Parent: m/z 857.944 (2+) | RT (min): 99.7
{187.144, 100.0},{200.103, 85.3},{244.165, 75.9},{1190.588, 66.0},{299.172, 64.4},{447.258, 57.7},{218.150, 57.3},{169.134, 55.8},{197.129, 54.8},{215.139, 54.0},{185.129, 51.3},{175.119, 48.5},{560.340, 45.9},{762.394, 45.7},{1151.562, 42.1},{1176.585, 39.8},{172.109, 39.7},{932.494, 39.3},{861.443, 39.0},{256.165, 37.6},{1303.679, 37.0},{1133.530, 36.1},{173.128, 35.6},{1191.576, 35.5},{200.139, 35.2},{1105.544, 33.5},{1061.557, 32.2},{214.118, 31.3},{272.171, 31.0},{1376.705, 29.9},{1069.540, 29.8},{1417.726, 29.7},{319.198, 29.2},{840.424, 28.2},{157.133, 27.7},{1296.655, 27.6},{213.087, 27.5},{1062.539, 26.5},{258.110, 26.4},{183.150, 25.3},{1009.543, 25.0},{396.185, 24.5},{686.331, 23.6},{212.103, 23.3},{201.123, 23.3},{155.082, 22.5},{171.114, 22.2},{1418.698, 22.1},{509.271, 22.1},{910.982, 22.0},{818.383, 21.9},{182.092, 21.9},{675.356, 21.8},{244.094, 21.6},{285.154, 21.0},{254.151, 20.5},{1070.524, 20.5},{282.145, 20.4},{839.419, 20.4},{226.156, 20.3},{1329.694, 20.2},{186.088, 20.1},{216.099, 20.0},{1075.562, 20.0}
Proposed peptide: ALAVNLSDLAAM(ox)GAEPR (probable)
Modified residues: oxidation on M12 | Calculated mass: 1713.8720 Da | Matched intensity: 13% | Source protein: Thiamine-monophosphate kinase (thiL, Q1LIV7) | Measured neutral mass: 1713.873 Da | Order not shown by the fragments: A1-L2, V4-L6, S7-L9, A10-E15
Assignments: 157.133 a2, 175.119 y1, 185.129 b2, 256.165 b3, 272.171 y2, 818.383 y8, 1133.530 y11, 1296.655 b14-H2O

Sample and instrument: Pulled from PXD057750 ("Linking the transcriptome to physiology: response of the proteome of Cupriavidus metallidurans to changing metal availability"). The sample analysed here came from Cupriavidus metallidurans CH34. Experimental condition: medium: Tris-buffered mineral salt medium with sodium gluconate. Protease used: trypsin. Acquisition details: instrument Orbitrap Exploris 480, fragmentation HCD.